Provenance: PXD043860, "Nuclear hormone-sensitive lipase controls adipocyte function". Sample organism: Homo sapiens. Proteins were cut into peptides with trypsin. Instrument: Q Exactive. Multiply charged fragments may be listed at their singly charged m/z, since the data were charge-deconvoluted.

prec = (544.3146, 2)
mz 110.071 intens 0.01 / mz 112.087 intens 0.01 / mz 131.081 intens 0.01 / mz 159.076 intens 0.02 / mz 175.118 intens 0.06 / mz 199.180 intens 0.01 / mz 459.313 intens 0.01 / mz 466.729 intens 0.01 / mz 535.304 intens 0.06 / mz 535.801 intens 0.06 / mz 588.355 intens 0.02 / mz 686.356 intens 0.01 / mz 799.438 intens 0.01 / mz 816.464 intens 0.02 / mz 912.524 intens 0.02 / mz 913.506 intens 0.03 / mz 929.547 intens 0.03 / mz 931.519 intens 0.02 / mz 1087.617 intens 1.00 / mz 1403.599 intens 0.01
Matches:
#1 SALLDEKRR: 0.99
Elemental formula: C45H82N16O15 | Share of listed intensity explained: 96% | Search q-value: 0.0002 | Taxon: Homo sapiens | Neutral mass: 1086.615 Da | Order taken from the database: S1-A2, L4-D5, K7-R8
Peaks accounted for: prec (1087.62), prec-NH3^2+ (535.80), prec-H2O^2+ (535.30), y(1) (175.12), b(8) (913.51), y(7) (929.55), y(4) (588.36), y(7)-NH3 (912.52), b(2) (159.08), y(6) (816.46), a(2) (131.08), y(5)-NH3 (686.36), y(3) (459.31), y(6)-NH3 (799.44), R-NH3 immonium (112.09)